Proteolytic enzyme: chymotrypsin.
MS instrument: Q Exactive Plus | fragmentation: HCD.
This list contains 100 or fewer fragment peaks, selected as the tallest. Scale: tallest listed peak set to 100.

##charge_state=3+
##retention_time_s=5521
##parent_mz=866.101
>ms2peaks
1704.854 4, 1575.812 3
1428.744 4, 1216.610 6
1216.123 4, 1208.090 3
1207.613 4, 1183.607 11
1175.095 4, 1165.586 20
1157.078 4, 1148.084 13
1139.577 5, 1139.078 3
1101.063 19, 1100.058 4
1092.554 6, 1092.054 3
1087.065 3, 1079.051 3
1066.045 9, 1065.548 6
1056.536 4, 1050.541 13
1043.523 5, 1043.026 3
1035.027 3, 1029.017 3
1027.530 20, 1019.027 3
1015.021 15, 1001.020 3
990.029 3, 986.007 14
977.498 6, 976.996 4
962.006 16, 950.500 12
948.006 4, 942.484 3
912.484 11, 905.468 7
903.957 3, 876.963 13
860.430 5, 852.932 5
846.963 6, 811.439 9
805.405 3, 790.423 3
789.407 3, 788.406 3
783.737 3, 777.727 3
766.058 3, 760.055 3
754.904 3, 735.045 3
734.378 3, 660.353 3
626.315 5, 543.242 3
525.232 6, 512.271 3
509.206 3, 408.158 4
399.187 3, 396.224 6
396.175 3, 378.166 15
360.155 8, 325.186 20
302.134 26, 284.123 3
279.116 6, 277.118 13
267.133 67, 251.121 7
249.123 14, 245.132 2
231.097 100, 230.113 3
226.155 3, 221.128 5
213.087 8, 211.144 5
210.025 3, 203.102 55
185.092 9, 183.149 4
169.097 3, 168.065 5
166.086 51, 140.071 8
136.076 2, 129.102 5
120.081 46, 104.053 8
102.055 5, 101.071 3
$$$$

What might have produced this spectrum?
TEAPLNPKANREKMTQIMFETF
Posterior probability: 99%

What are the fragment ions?
101.071 = imm Q; 102.055 = imm E; 104.053 = imm M; 120.081 = imm F; 166.086 = y1; 169.097 = int(AP); 183.149 = int(PL-CO); 203.102 = a2; 211.144 = int(PL); 213.087 = b2-H2O; 226.155 = int(PK); 230.113 = int(TQ); 231.097 = b2; 245.132 = int(IM); 249.123 = y2-H2O; 251.121 = int(MF-CO); 267.133 = y2; 277.118 = int(FE); 279.116 = int(MF); 284.123 = b3-H2O; 302.134 = b3; 325.186 = int(PLN); 378.166 = y3-H2O; 396.175 = y3; 396.224 = int(APLN); 399.187 = b4; 408.158 = int(MFE); 509.206 = int(MFET); 512.271 = b5; 525.232 = y4-H2O; 543.242 = y4; 626.315 = b6; 789.407 = y20 3+; 860.430 = p-NH3 3+; 905.468 = b16 2+; 962.006 = b17 2+; 976.996 = y16-H2O 2+; 977.498 = y16-H2O 2+ isotope; 1027.530 = b18 2+; 1092.054 = b19-H2O 2+; 1092.554 = b19-NH3 2+; 1101.063 = b19 2+; 1139.078 = y19-H2O 2+; 1139.577 = y19-NH3 2+; 1148.084 = y19 2+; 1157.078 = b20-NH3 2+; 1165.586 = b20 2+; 1175.095 = y20-NH3 2+; 1183.607 = y20 2+